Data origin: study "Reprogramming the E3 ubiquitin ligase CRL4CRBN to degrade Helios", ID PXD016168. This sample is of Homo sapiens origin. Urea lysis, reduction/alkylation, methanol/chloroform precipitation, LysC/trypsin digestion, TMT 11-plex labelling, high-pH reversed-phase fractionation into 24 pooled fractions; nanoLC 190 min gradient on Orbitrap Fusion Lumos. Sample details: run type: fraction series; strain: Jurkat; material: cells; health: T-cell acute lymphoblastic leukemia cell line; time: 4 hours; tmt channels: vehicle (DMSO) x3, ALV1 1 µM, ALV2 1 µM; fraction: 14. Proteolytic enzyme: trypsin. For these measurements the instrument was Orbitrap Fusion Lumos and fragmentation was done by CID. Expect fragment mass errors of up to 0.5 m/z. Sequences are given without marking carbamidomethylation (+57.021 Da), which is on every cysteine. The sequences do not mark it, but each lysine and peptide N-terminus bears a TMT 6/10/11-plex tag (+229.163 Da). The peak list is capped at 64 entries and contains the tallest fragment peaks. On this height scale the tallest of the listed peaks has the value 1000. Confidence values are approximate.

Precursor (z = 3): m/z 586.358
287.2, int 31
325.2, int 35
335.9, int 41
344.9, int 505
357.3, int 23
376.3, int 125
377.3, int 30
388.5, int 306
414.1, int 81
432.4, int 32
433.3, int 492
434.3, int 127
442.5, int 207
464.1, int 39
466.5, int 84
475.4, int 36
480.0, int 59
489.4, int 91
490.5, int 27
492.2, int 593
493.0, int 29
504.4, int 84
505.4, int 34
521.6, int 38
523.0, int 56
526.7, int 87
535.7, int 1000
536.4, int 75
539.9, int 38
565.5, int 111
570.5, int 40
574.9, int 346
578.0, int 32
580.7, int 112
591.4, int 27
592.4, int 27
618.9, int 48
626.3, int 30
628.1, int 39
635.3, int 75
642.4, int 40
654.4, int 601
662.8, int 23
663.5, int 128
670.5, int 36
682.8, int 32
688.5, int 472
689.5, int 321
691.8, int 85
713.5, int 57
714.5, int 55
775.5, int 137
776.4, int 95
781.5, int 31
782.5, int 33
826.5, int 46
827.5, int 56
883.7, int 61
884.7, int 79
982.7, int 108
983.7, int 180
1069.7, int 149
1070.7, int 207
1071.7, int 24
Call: EAGLILGVSPSAGK
Est. probability: 0.99
Also possible: none in contention
Modified residues: only the fixed ones
Calculated monoisotopic mass: 1756.0500 Da
Bonds covered: 9 of 13
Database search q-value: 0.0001
Source protein: DnaJ homolog subfamily C member 15 (DNAJC15, Q9Y5T4)
Protein's organism: Homo sapiens
Neutral mass: 1756.052 Da
Order taken from the database: E1-I5
Ion assignments: 376.3 (y1), 433.3 (y2), 504.4 (y3), 591.4 (y4), 688.5 (y5), 344.9 (y5++), 775.5 (y6), 388.5 (y6++), 466.5 (y8++), 523.0 (y9++), 713.5 (b5), 826.5 (b6), 883.7 (b7), 442.5 (b7++), 982.7 (b8), 492.2 (b8++), 1069.7 (b9), 535.7 (b9++), 574.9 (b10-H2O++), 580.7 (precursor-H2O+++), 377.3 (y1 13C), 434.3 (y2 13C), 505.4 (y3 13C)